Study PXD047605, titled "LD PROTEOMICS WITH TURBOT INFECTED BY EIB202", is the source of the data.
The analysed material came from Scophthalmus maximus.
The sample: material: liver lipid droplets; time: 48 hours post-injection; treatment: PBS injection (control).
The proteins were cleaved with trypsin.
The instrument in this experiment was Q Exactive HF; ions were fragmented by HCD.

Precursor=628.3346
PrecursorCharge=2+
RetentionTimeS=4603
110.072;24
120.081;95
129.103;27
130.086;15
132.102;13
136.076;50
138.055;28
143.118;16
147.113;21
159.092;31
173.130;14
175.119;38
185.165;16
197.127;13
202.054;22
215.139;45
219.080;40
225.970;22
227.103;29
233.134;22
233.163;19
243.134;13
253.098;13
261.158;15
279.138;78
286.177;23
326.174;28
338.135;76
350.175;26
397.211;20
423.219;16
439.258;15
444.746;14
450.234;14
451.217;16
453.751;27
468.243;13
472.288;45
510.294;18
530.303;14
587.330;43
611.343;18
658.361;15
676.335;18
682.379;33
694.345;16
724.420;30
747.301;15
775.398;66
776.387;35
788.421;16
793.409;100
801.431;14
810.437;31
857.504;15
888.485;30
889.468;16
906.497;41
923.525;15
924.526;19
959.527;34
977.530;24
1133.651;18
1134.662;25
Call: QPELPEVIAM(ox)L [very high]
Molecular formula: C56H94N12O18S
Monoisotopic mass: 1254.6530 Da
Precursor mass error: +1.3 ppm
Explained intensity: 45%
Neutral mass: 1254.655 Da
Peptide ends: one end was not made by the enzyme
Residues whose order the peaks leave open: Q1-L4, P5-E6
Peak labels: b7 (793.409), y2 (279.138), b3-NH3 (338.135), b7-H2O (775.398), y2-CH4SO (215.139), b8 (906.497), b7-NH3 (776.387), b9-H2O (959.527), y7-CH4SO (724.420), b8-H2O (888.485), PEV internal (326.174), y3 (350.175), b9 (977.530), y3-CH4SO (286.177), PEVIA internal (510.294), b6-H2O (676.335), b8-NH3 (889.468), b6 (694.345), y7 (788.421), b4-NH3 (451.217), LPEV internal (439.258), b4-H2O (450.234), y1 (132.102), b4 (468.243)